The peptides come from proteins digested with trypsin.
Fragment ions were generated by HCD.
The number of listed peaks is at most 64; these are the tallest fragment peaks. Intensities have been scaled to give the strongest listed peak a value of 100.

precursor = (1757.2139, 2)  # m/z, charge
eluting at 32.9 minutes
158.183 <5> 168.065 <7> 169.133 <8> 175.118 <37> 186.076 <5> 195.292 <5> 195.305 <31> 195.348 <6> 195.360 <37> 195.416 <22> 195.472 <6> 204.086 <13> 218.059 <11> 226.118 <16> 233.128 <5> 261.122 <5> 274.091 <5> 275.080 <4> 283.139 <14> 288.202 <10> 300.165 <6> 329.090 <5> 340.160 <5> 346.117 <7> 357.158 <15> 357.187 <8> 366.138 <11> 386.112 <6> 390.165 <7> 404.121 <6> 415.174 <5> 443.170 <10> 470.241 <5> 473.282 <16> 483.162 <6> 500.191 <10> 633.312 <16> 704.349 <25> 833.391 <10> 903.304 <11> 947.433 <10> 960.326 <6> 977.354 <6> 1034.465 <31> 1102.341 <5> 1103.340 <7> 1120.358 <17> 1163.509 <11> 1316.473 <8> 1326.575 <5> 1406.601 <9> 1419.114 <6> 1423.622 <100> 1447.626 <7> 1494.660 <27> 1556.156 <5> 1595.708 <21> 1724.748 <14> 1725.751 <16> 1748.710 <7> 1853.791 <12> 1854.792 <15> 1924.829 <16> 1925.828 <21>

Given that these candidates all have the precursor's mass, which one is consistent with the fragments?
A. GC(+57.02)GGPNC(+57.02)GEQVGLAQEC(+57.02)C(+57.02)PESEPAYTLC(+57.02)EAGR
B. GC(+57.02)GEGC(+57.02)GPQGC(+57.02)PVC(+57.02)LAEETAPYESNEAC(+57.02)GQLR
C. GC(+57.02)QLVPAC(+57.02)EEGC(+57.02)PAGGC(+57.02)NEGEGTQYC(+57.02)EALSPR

The answer is B, GC(+57.02)GEGC(+57.02)GPQGC(+57.02)PVC(+57.02)LAEETAPYESNEAC(+57.02)GQLR. The matched b and y ions number 3 for A, 23 for B and 3 for C.

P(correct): 99%
What each peak is:
- y12+, 1423.622
- y1+, 175.118
- y9+, 1034.465
- y13+, 1494.660
- y6+, 704.349
- y14+, 1595.708
- y17+ iso1, 1925.828
- b11+, 1120.358
- y5+, 633.312
- y15+ iso1, 1725.751
- y17+, 1924.829
- internal PQ, 226.118
- y4+, 473.282
- internal C(+57.02)PV, 357.158
- y16+ iso1, 1854.792
- internal GPQ, 283.139
- y15+, 1724.748
- y16+, 1853.791
- y10+, 1163.509
- b2+, 218.059
- b9+, 903.304
- internal C(+57.02)GPQ, 443.170
- y2+, 288.202
- y7+, 833.391
- y8+, 947.433
- y12-NH3+, 1406.601
- b13+, 1316.473
- parent-NH3++, 1748.710
- internal PYE, 390.165
- b11-NH3+, 1103.340
- internal QGC(+57.02), 346.117
- b4-H2O+, 386.112
- b10+, 960.326
- b4+, 404.121
- internal PY-CO, 233.128
- b11-H2O+, 1102.341
- internal GPQG, 340.160
- internal PY, 261.122
- internal PVC(+57.02)L, 470.241
- y11+, 1326.575
- b3+, 275.080